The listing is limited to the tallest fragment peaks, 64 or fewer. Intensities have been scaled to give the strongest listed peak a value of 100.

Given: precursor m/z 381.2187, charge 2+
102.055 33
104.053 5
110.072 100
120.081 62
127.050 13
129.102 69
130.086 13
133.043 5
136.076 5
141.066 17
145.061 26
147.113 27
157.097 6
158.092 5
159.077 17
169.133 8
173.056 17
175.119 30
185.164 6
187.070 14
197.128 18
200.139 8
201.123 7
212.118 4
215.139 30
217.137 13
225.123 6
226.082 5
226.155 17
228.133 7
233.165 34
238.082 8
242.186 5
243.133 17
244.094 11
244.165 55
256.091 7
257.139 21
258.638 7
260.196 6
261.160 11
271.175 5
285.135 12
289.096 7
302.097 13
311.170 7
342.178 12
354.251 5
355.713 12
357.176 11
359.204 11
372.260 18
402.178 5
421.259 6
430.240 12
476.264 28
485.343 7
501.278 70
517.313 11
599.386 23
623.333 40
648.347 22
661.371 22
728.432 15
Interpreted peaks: 175.119: y1 +R | 359.204: y3 +PS | 430.240: y4 +A | 501.278: y5 +A | 648.347: y6 +F | 261.160: b2 +LF | 158.092: y1-NH3 | 342.178: y3-NH3 | 233.165: a2 | 120.081: immonium F
Best match: LFAAPSR
Conf.: 98%
Molecular formula: C35H56N10O9
Theoretical neutral mass: 760.4232 Da
Error: -0.4 ppm
Share of listed intensity explained: 23%
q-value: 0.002
Stretches of unproven order: P5-S6

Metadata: The analysed material came from Homo sapiens. Recorded for this sample: material: brain tissue; clinical group: idiopathic Parkinson's disease. The enzyme used for digestion was trypsin. For these measurements the instrument was Q Exactive HF and fragmentation was done by HCD.